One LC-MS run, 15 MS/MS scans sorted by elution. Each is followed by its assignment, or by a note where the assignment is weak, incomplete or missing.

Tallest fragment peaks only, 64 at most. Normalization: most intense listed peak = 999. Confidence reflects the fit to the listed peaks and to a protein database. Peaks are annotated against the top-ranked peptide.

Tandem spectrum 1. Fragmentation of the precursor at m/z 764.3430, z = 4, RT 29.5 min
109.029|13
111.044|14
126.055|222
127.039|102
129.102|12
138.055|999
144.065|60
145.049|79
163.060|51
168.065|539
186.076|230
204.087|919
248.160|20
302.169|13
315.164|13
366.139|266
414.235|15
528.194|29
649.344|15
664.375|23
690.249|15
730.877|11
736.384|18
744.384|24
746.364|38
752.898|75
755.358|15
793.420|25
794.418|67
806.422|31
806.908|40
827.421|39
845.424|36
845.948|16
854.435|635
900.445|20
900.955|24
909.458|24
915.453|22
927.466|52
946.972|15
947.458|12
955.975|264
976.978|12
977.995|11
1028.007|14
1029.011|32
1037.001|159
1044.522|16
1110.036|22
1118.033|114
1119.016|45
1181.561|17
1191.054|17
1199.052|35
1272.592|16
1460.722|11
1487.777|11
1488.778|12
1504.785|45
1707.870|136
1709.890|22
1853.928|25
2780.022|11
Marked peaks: 129.102 is y1-H2O | 138.055 is oxonium HexNAc fragment | 144.065 is oxonium HexNAc fragment | 168.065 is oxonium HexNAc-2H2O | 186.076 is oxonium HexNAc-H2O | 204.087 is oxonium HexNAc | 248.160 is y2 | 315.164 is b3 | 366.139 is oxonium HexHexNAc | 414.235 is b4 | 528.194 is oxonium Hex2HexNAc | 664.375 is b6 | 752.898 is Y0^2+ | 793.420 is b7 | 854.435 is Y1^2+ | 927.466 is Y1+Fuc^2+ | 955.975 is Y2^2+ | 1029.011 is Y2+Fuc^2+ | 1037.001 is Y3^2+ | 1044.522 is b10 | 1118.033 is Y4^2+ | 1199.052 is Y5^2+ | 1504.785 is Y0 | 1707.870 is Y1 | 1853.928 is Y1+Fuc
Top candidate: VSQVLHEGGHNVTK carrying about 1550 Da of N-glycan of unsettled composition
How sure: 0.90

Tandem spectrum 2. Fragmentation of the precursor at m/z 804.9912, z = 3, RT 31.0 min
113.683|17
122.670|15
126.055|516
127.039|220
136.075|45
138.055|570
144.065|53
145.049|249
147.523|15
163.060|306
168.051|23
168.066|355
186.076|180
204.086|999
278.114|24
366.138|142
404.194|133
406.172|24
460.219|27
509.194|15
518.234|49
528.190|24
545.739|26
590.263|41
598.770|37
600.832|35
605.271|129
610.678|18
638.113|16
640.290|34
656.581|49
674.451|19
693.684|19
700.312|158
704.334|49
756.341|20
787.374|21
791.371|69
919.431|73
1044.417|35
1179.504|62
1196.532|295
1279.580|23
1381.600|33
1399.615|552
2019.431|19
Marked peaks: 136.075 is Imm-Y | 138.055 is oxonium HexNAc fragment | 144.065 is oxonium HexNAc fragment | 168.066 is oxonium HexNAc-2H2O | 186.076 is oxonium HexNAc-H2O | 204.086 is oxonium HexNAc | 278.114 is b2 | 366.138 is oxonium HexHexNAc | 404.194 is y3 | 406.172 is b3 | 460.219 is y8^2+ | 518.234 is y4 | 528.190 is oxonium Hex2HexNAc | 598.770 is Y0^2+ | 605.271 is y5 | 700.312 is Y1^2+ | 704.334 is y6 | 791.371 is y7 | 919.431 is y8 | 1196.532 is Y0 | 1399.615 is Y1
Top candidate: YN[Glycan:HexNAc2Hex5]QSVSNPC[Carbamidomethyl]K
How sure: 0.90

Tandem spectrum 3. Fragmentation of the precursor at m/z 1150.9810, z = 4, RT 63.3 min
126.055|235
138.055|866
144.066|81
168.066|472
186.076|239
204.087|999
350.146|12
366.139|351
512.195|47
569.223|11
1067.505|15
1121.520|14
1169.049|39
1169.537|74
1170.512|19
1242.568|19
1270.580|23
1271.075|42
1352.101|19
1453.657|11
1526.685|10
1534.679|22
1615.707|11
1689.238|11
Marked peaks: -
Top candidate: no confident match

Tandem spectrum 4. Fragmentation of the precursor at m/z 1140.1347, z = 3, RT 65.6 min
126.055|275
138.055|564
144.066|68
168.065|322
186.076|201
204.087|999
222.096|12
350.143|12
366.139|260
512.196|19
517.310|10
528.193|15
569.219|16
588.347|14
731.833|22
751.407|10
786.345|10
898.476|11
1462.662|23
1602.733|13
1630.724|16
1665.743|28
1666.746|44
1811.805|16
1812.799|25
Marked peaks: 138.055 is oxonium HexNAc fragment | 144.066 is oxonium HexNAc fragment | 168.065 is oxonium HexNAc-2H2O | 186.076 is oxonium HexNAc-H2O | 204.087 is oxonium HexNAc | 366.139 is oxonium HexHexNAc | 512.196 is oxonium HexHexNAcFuc | 517.310 is y4 | 528.193 is oxonium Hex2HexNAc | 588.347 is y5 | 731.833 is Y0^2+ | 751.407 is y6 | 898.476 is y7 | 1462.662 is Y0 | 1665.743 is Y1 | 1666.746 is Y1 M+1 | 1811.805 is Y1+Fuc | 1812.799 is Y1+Fuc M+1
Top candidate: NM[Oxidation]SSEFYATQLR with an N-glycan of about 1956 Da, composition not settled
How sure: 0.90

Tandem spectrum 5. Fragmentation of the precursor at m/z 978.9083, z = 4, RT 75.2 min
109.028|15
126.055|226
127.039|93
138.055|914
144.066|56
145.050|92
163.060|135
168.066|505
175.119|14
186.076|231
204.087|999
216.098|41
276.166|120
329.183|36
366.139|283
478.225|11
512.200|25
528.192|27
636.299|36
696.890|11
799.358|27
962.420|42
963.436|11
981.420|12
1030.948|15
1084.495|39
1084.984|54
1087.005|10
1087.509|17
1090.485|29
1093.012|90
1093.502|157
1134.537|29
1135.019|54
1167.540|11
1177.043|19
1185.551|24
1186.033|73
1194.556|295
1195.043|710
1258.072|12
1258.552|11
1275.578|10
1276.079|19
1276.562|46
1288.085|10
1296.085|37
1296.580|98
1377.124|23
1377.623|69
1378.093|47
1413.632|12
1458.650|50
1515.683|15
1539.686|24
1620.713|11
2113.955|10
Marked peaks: 138.055 is oxonium HexNAc fragment | 144.066 is oxonium HexNAc fragment | 168.066 is oxonium HexNAc-2H2O | 175.119 is y1 | 186.076 is oxonium HexNAc-H2O | 204.087 is oxonium HexNAc | 216.098 is b2 | 276.166 is y2 | 329.183 is b3 | 366.139 is oxonium HexHexNAc | 478.225 is y4 | 512.200 is oxonium HexHexNAcFuc | 528.192 is oxonium Hex2HexNAc | 636.299 is y6 | 799.358 is y7 | 962.420 is y8 | 1090.485 is y9 | 1093.012 is Y0^2+ | 1194.556 is Y1^2+ | 1258.552 is y10-H2O | 1276.562 is y10 | 1296.085 is Y2^2+ | 1296.580 is Y2^2+ M+1 | 1377.124 is Y3^2+ | 1377.623 is Y3^2+ M+1 | 1413.632 is y11
Top candidate: SQLVN[Glycan:HexNAc3Hex6Fuc1]ETHWQYYGTSDTR
How sure: 0.90

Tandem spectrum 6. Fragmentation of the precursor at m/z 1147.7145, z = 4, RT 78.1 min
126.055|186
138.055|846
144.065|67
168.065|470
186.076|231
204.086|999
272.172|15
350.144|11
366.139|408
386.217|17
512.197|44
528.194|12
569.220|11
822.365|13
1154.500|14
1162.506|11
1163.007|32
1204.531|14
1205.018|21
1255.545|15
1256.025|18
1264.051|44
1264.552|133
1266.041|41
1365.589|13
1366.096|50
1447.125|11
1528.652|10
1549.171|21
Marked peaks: -
Top candidate: no reliable match

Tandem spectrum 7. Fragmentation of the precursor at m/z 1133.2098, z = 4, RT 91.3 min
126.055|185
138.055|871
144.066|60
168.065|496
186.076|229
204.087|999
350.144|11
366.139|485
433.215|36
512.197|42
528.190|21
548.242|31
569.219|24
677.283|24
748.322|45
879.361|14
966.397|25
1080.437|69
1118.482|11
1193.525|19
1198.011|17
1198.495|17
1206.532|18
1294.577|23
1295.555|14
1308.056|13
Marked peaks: 138.055 is oxonium HexNAc fragment | 144.066 is oxonium HexNAc fragment | 168.065 is oxonium HexNAc-2H2O | 186.076 is oxonium HexNAc-H2O | 204.087 is oxonium HexNAc | 366.139 is oxonium HexHexNAc | 433.215 is y4 | 512.197 is oxonium HexHexNAcFuc | 528.190 is oxonium Hex2HexNAc | 548.242 is y5 | 677.283 is y6 | 748.322 is y7 | 879.361 is y8 | 966.397 is y9 | 1080.437 is y10 | 1118.482 is b9 | 1193.525 is y11 | 1206.532 is Y0^2+ | 1294.577 is y12 | 1308.056 is Y1^2+
Top candidate: IYYSDFSNQTINSMAEDGSNR with an N-glycan of about 2118 Da, composition not settled
How sure: 0.90

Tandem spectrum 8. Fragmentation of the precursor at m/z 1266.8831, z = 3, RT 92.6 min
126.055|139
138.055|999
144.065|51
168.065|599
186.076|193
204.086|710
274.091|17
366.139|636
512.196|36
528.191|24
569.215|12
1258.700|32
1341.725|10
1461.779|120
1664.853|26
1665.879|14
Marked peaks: -
Top candidate: unknown

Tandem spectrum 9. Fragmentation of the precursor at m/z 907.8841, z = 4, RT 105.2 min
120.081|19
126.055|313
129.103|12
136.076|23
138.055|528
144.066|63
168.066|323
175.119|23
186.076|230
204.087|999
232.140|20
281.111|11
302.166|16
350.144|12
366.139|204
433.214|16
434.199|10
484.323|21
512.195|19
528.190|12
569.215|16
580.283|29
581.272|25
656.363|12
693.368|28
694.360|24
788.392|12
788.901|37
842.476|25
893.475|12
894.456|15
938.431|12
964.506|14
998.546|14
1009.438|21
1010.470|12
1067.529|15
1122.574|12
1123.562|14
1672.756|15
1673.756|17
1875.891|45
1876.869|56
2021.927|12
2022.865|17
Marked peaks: 120.081 is Imm-F | 138.055 is oxonium HexNAc fragment | 144.066 is oxonium HexNAc fragment | 168.066 is oxonium HexNAc-2H2O | 175.119 is y1 | 186.076 is oxonium HexNAc-H2O | 204.087 is oxonium HexNAc | 232.140 is y2 | 366.139 is oxonium HexHexNAc | 433.214 is y4 | 512.195 is oxonium HexHexNAcFuc | 528.190 is oxonium Hex2HexNAc | 580.283 is y5 | 693.368 is y6 | 893.475 is y8 | 938.431 is Y1^2+ | 964.506 is y9 | 1122.574 is y11 | 1875.891 is Y1 | 2021.927 is Y1+Fuc
Top candidate: SNDSFSAASIIFSNGR plus an N-glycan near 1956 Da; its composition is open
How sure: 0.90

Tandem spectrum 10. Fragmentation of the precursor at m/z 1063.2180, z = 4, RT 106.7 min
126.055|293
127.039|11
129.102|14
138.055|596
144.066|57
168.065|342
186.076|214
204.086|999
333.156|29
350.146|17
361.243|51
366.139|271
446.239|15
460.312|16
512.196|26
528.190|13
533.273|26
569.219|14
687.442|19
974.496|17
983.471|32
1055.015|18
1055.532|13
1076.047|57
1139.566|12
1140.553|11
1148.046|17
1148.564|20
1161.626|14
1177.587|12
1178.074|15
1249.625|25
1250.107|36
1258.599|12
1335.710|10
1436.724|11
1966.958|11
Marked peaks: 129.102 is y1-H2O | 138.055 is oxonium HexNAc fragment | 144.066 is oxonium HexNAc fragment | 168.065 is oxonium HexNAc-2H2O | 186.076 is oxonium HexNAc-H2O | 204.086 is oxonium HexNAc | 333.156 is b3 | 361.243 is y3 | 366.139 is oxonium HexHexNAc | 446.239 is b4 | 460.312 is y4 | 528.190 is oxonium Hex2HexNAc | 533.273 is b5 | 687.442 is y6 | 1148.046 is Y0^2+ | 1161.626 is y11 | 1249.625 is Y1^2+ | 1335.710 is y13 | 1436.724 is y14
Top candidate: AFNISPNDTSSGSC[Carbamidomethyl]GINLVTLK, glycosylated (about 1955 Da of glycan, composition uncertain)
How sure: 0.90

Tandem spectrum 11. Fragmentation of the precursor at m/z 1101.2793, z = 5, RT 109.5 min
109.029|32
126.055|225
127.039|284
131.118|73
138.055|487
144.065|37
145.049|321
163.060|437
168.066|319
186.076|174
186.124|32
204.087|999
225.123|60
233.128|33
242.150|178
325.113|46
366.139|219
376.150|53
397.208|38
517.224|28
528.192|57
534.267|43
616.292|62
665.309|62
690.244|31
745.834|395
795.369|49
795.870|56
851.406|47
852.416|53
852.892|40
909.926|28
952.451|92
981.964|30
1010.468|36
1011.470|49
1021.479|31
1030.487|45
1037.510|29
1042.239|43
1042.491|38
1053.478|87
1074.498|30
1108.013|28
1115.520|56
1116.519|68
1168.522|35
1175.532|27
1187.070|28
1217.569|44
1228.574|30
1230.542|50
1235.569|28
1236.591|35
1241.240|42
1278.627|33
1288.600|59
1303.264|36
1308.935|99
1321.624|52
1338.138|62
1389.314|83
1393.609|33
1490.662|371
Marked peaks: -
Top candidate: no confident match

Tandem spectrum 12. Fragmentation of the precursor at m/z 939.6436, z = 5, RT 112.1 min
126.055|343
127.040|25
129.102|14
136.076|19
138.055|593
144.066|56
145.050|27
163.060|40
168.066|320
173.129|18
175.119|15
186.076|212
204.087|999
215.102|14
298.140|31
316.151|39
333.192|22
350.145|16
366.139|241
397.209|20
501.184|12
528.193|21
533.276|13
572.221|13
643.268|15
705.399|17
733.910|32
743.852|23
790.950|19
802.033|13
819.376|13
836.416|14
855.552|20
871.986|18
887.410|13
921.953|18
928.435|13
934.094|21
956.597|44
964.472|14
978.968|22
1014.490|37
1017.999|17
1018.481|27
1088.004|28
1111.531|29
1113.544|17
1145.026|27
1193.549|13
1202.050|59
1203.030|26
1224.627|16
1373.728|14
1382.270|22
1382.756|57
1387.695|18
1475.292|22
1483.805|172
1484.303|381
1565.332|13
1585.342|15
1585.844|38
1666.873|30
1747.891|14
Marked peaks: 136.076 is Imm-Y | 138.055 is oxonium HexNAc fragment | 144.066 is oxonium HexNAc fragment | 168.066 is oxonium HexNAc-2H2O | 175.119 is y1 | 186.076 is oxonium HexNAc-H2O | 204.087 is oxonium HexNAc | 366.139 is oxonium HexHexNAc | 528.193 is oxonium Hex2HexNAc | 705.399 is b12^2+ | 733.910 is b13^2+ | 855.552 is b7 | 871.986 is b15^2+ | 956.597 is b8 | 1483.805 is Y1^2+ | 1484.303 is Y1^2+ M+1 | 1585.342 is Y2^2+ | 1585.844 is Y2^2+ M+1
Top candidate: VILRPYLTPNNQGLYIFQGNSTVR, glycosylated (about 1931 Da of glycan, composition uncertain)
How sure: 0.90

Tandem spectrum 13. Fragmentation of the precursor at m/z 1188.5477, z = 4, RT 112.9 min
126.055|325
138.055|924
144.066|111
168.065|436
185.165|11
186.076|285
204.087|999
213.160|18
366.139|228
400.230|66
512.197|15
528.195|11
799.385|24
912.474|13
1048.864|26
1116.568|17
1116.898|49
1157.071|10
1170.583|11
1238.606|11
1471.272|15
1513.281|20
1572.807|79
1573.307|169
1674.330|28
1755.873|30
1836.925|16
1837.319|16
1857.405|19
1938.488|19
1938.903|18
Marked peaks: -
Top candidate: not identified

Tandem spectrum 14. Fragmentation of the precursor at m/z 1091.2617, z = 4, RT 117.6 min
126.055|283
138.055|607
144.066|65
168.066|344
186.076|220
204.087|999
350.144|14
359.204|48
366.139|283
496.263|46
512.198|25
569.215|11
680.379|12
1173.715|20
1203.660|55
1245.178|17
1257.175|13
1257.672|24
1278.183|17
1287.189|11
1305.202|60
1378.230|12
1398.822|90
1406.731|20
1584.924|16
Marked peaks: 138.055 is oxonium HexNAc fragment | 144.066 is oxonium HexNAc fragment | 168.066 is oxonium HexNAc-2H2O | 186.076 is oxonium HexNAc-H2O | 204.087 is oxonium HexNAc | 359.204 is y3 | 366.139 is oxonium HexHexNAc | 496.263 is y4 | 512.198 is oxonium HexHexNAcFuc | 680.379 is y6 | 1173.715 is y11 | 1203.660 is Y0^2+ | 1305.202 is Y1^2+ | 1378.230 is Y1+Fuc^2+ | 1398.822 is y13 | 1406.731 is Y2^2+ | 1584.924 is y15
Top candidate: NQSVVMYSVPQPLGIIAIHPSR carrying about 1956 Da of N-glycan of unsettled composition
How sure: 0.90

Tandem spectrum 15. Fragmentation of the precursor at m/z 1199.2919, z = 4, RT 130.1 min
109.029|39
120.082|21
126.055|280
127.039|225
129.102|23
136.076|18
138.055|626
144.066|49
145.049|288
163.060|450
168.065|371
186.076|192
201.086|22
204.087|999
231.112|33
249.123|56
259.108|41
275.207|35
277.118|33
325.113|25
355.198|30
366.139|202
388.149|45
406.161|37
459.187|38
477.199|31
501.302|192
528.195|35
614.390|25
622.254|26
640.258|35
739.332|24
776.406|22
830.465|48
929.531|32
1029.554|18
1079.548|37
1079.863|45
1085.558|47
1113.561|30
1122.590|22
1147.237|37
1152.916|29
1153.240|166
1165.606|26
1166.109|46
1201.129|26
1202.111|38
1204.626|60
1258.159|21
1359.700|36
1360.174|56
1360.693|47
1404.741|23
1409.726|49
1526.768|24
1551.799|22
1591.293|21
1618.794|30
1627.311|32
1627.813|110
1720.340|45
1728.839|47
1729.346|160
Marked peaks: 120.082 is Imm-F | 129.102 is y1-H2O | 136.076 is Imm-Y | 138.055 is oxonium HexNAc fragment | 144.066 is oxonium HexNAc fragment | 168.065 is oxonium HexNAc-2H2O | 186.076 is oxonium HexNAc-H2O | 201.086 is internal EA | 204.087 is oxonium HexNAc | 249.123 is a2 | 259.108 is b2-H2O | 275.207 is y2 | 277.118 is b2 | 355.198 is internal PEK | 366.139 is oxonium HexHexNAc | 388.149 is b3-H2O | 406.161 is b3 | 459.187 is b4-H2O | 477.199 is b4 | 501.302 is y4 | 528.195 is oxonium Hex2HexNAc | 614.390 is y5 | 622.254 is b5-H2O | 640.258 is b5 | 739.332 is b6 | 776.406 is y14^2+ | 830.465 is y7 | 929.531 is y8 | 1113.561 is y21-NH3^2+ | 1152.916 is Y1^3+ | 1165.606 is y22^2+ | 1166.109 is y22^2+ M+1 | 1201.129 is y23^2+ | 1204.626 is y11 | 1258.159 is y24^2+ | 1404.741 is y13 | 1551.799 is y14 | 1627.311 is Y0^2+ | 1627.813 is Y0^2+ M+1 | 1728.839 is Y1^2+ | 1729.346 is Y1^2+ M+1
Top candidate: EFEAYVN[Glycan:HexNAc2Hex7]ASGEHGIVVFSLGSMVSEIPEKK
How sure: 0.90

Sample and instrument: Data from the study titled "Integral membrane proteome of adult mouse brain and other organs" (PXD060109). Species sampled: Mus musculus. The sample: genotype: wild type; material: kidney; extract: integral membrane fraction (carbonate-extracted); time: adult. The enzyme used for digestion was trypsin.